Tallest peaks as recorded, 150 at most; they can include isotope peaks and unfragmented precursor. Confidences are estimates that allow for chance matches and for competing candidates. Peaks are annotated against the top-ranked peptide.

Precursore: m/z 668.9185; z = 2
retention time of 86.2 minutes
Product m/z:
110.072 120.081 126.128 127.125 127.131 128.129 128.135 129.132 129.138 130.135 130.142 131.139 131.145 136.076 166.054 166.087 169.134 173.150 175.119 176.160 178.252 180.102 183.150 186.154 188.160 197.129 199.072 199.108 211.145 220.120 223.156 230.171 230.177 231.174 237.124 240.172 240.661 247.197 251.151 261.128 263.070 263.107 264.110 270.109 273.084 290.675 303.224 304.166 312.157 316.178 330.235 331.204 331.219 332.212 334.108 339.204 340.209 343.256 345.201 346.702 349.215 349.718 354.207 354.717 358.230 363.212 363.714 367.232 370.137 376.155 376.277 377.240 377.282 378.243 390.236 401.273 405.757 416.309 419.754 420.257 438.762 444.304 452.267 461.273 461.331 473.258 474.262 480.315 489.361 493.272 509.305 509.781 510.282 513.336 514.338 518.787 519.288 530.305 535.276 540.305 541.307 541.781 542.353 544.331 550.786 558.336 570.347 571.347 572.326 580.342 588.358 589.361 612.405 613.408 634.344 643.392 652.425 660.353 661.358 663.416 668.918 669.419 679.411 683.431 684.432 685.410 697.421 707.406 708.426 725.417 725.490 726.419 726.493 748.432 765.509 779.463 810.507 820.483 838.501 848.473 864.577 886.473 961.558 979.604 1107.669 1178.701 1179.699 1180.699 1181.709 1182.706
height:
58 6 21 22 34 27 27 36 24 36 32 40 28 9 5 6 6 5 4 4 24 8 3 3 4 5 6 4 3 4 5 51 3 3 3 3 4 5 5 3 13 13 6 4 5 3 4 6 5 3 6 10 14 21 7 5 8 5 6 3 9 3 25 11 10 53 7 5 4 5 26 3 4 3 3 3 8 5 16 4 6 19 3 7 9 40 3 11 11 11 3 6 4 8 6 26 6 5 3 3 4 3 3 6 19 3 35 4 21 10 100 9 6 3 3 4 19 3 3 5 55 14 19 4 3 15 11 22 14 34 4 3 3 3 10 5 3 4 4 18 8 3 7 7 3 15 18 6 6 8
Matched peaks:
y1 376.277
y2 489.361
y3 652.425
y4 765.509
y5 864.577
y6 979.604
b1 358.230
b2 473.258
b3 572.326
b4 685.410
b5 848.473
b6 961.558
a1 330.235
a3 544.331
a5 820.483
precursor(2+) 668.918
imm Y 136.076
tag ion 230.171
tag reporter 126.128
tag reporter 127.125
tag reporter 127.131
tag reporter 128.129
tag reporter 128.135
tag reporter 129.132
tag reporter 129.138
tag reporter 130.135
tag reporter 130.142
tag reporter 131.139
tag reporter 131.145
tag ion iso1 231.174
y1 iso1 377.282
b2 iso1 474.262
precursor(2+) iso1 669.419
Assignment: (+229.16)-QDVIYLK(+229.16)
Estimated confidence: 0.99
Molecular formula: C57[13C]8H107N11[15N]2O16
Precursor error: +4.2 ppm
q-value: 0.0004
Protein's organism: Desulfitobacterium hafniense
Order not shown by the fragments: none

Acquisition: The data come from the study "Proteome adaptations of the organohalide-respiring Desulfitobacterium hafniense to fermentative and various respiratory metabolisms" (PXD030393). organism=Desulfitobacterium hafniense DCB-2. Conditions of this sample: strain: DCB-2; material: cells; extract: OFF-Gel peptide fraction; fraction: 04. Cleavage enzyme: trypsin. Run on Orbitrap Fusion Lumos, fragmented with HCD.